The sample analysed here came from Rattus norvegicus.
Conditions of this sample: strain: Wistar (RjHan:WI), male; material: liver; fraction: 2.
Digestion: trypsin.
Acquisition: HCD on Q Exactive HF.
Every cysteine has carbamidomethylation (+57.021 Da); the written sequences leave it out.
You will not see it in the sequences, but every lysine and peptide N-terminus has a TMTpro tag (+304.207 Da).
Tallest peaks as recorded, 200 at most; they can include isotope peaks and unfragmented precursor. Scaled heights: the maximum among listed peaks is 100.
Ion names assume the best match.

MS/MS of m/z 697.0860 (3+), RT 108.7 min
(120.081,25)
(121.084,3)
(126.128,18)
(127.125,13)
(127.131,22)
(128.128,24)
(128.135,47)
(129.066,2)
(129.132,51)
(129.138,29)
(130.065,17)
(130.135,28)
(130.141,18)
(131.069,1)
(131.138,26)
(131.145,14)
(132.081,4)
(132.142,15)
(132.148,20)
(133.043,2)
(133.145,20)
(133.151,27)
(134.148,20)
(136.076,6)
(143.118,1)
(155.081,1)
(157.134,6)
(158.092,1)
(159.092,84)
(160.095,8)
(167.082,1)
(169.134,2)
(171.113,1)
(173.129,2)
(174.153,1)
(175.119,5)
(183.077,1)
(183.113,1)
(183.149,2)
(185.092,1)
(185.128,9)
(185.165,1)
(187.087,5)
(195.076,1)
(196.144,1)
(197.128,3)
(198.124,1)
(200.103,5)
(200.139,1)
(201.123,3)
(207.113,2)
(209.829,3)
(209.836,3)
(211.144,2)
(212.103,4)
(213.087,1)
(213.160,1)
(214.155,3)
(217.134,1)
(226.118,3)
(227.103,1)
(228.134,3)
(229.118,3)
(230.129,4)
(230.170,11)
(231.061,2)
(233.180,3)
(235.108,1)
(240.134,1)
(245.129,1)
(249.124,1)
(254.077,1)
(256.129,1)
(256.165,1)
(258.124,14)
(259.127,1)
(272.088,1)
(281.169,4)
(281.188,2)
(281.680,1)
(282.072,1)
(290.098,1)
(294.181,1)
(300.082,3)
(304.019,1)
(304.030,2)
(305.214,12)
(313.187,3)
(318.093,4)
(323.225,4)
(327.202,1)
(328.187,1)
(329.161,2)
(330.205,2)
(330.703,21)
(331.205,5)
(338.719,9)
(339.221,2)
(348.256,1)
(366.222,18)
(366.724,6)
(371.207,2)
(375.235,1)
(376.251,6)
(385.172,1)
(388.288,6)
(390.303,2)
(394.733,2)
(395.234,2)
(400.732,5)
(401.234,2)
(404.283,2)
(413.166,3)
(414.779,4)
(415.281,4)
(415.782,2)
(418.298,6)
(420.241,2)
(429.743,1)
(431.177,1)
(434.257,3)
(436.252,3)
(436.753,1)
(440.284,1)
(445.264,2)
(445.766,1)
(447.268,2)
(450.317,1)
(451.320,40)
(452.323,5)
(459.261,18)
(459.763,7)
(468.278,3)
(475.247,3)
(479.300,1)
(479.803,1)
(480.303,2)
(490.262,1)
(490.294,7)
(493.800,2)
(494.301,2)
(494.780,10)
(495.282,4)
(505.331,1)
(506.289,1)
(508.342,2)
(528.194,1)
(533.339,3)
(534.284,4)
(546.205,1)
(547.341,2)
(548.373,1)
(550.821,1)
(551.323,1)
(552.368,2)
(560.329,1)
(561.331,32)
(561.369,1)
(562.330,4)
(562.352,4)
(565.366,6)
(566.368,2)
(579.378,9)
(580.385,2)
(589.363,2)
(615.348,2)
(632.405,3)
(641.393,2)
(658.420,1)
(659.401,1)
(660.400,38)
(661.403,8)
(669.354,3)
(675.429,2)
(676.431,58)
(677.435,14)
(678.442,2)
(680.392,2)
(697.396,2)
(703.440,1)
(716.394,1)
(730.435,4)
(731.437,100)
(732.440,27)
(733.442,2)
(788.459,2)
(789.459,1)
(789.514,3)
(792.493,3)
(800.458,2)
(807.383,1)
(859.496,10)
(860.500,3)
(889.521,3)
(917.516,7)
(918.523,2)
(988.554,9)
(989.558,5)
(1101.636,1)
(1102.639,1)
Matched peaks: 126.128 reporter ion, 127.125 reporter ion, 127.131 reporter ion, 128.128 reporter ion, 128.135 reporter ion, 129.132 reporter ion, 129.138 reporter ion, 130.135 reporter ion, 130.141 reporter ion, 131.138 reporter ion, 131.145 reporter ion, 132.142 reporter ion, 132.148 reporter ion, 133.145 reporter ion, 133.151 reporter ion, 134.148 reporter ion, 143.118 internal AV-28, 157.134 internal AL-28, 159.092 W immonium, 160.095 W immonium M+1, 171.113 internal AV, 183.149 internal IP-28, 185.128 internal AL, 198.124 internal PQ-28, 200.103 internal AQ, 211.144 internal IP, 226.118 internal PQ, 230.129 internal AW-28, 256.165 internal ALA, 258.124 internal AW, 259.127 internal AW M+1, 281.680 y2-17^2+, 305.214 intact tag, 313.187 internal LAQ, 329.161 internal AWA, 330.205 y3-17^2+, 338.719 y3^2+, 339.221 y3^2+ M+1, 348.256 a1, 371.207 internal WAL, 376.251 b1, 451.320 y1, 452.323 y1 M+1, 490.294 b2, 533.339 a3, 561.331 b3, 561.369 y2-18, 562.330 b3 M+1, 562.352 y2-17, 579.378 y2, 580.385 y2 M+1, 632.405 a4, 658.420 y3-18, 659.401 y3-17, 660.400 b4, 661.403 b4 M+1, 676.431 y3, 677.435 y3 M+1, 678.442 y3 M+2, 703.440 a5, 731.437 b5, 732.440 b5 M+1, 733.442 b5 M+2, 789.514 y4, 889.521 a6, 917.516 b6, 918.523 b6 M+1, 988.554 b7, 989.558 b7 M+1, 1101.636 b8, 1102.639 b8 M+1
Best hit: ANAVAWALAQIPQK - 99%
Molecular formula: C84[13C]14H159N21[15N]4O24 | Precursor mass error: +1.0 ppm | Share of listed intensity explained: 71% | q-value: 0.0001 | From protein: UDP-glucuronosyltransferase (rCG_56957, A6JCQ0) | Precursor neutral mass: 2088.236 Da